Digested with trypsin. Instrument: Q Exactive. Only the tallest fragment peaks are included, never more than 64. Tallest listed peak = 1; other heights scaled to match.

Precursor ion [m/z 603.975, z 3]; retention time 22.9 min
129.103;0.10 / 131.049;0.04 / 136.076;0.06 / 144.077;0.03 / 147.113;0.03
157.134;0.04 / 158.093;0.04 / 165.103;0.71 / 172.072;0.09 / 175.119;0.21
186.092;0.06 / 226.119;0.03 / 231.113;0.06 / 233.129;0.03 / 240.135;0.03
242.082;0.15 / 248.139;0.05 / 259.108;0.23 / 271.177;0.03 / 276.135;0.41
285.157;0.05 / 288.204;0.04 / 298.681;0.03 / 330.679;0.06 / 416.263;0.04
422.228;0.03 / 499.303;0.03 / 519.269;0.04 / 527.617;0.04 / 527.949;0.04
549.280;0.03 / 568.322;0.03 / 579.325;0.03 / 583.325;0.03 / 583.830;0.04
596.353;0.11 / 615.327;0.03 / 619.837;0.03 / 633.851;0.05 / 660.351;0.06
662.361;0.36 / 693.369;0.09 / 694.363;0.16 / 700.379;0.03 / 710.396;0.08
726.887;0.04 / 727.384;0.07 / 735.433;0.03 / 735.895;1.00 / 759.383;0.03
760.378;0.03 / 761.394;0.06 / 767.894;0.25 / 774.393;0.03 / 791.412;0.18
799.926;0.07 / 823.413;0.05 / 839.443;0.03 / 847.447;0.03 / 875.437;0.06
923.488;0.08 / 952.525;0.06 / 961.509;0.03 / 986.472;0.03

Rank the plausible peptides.
1) FQFGTGRLENPM[Oxidation]QIR (prob. 99%)

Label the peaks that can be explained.
175.119 → y1 +R
288.204 → y2 +I
416.263 → y3 +Q
660.351 → y5 +PM[Oxidation]
330.679 → y5++
774.393 → y6 +N
615.327 → y10++
694.363 → y12++ +GT
767.894 → y13++ +F
276.135 → b2 +FQ
158.093 → y1-NH3
271.177 → y2-NH3
499.303 → y4-CH4SO
596.353 → y5-CH4SO
298.681 → y5-CH4SO++
710.396 → y6-CH4SO
839.443 → y7-CH4SO
952.525 → y8-CH4SO
583.325 → y10-CH4SO++
662.361 → y12-CH4SO++
735.895 → y13-CH4SO++
759.383 → y13-NH3++
823.413 → y14-NH3++
259.108 → b2-NH3
248.139 → a2
583.830 → y10-CH4SO++ iso1

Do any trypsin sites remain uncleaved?
Yes: after R7 (1 in all).

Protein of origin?
Large ribosomal subunit protein uL29 (rpmC, A0A0K2GAK8), residues 32 to 46.

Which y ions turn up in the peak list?
y1, y2, y3, y5, y6, y10, y12 and y13.

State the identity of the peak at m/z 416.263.
The identity of the m/z 416.263 peak is y3: the last 3 residues (QIR), charge 1+.